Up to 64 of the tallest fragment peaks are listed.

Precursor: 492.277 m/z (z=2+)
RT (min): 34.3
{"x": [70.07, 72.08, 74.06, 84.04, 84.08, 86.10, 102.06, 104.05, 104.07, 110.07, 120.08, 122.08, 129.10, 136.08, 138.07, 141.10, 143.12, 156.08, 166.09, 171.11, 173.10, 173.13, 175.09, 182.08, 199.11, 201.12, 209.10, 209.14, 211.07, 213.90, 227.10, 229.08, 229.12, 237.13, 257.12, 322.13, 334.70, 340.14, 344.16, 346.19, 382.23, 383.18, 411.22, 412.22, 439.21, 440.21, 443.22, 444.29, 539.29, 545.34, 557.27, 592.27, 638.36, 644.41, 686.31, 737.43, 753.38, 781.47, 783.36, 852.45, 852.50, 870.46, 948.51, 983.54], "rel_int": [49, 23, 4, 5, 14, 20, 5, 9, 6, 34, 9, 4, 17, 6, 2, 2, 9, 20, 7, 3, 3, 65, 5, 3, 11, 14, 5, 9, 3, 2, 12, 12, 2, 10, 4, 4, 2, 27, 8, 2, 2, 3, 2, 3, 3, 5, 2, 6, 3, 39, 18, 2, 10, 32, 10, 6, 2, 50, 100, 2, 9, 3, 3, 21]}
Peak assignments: y4 (444.29), y5 +T (545.34), y6 +V (644.41), y7 +H (781.47), y8 +A (852.50), b3 +MAH (340.14), b4 +V (439.21), b7 +TGR (753.38), b8 +V (852.45), y7-H2O++ (382.23), b3-H2O (322.13), a2 (175.09), a4 (411.22), precursor (983.54), imm V (72.08), imm T (74.06), imm L/I (86.10), imm M (104.05), imm H (110.07)
Candidate sequences:
- MAHVTGRVL (prob. 0.99)
Modified residues: none | Share of listed intensity explained: 37% | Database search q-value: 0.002 | Protein: Protein argonaute-3 (AGO3, Q9H9G7) | Protein positions: 406-414 | Species: Homo sapiens | Measured neutral mass: 982.539 Da

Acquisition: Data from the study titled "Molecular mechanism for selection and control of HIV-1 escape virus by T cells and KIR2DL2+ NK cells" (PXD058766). Species listed for the study: Homo sapiens and Human immunodeficiency virus 1. Conditions of this sample: strain: CD4.221-C*12:02; material: B lymphoblastoid cells; treatment: HIV-1 NL4-3 PolV472A infection; genotype: virus Pol V472A mutant; time: 3 days post infection; extract: HLA class I peptides (W6/32 immunoprecipitation); fraction: odd fraction pool. The peptides under study were measured in the absence of a protease digestion step. Data were collected on Q Exactive HF.